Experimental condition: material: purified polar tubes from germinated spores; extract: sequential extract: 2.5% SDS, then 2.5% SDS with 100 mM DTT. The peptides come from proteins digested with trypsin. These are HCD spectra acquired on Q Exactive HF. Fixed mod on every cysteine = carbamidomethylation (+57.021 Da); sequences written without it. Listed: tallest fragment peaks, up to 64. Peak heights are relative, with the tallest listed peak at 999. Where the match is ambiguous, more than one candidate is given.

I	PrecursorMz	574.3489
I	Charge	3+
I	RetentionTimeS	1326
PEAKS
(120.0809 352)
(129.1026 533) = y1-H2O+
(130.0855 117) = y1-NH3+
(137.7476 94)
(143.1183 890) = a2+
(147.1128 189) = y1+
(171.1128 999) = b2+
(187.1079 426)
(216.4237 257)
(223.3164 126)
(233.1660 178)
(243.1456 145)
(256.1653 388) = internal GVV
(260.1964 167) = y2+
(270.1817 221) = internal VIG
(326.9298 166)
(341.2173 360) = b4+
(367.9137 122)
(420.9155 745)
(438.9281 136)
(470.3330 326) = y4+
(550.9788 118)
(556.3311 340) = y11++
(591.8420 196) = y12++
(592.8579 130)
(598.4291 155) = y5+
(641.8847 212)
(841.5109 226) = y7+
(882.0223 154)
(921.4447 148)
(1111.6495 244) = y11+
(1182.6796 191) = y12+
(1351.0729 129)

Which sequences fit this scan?
AVIGVVAGGGVNEKPILK
Certainty: almost certain, 99%

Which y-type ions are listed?
y1, y2, y4, y5, y7, y11 and y12.

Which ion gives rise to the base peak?
mz=171.1128; ion=b2+; description=the first 2 residues (AV), charge 1+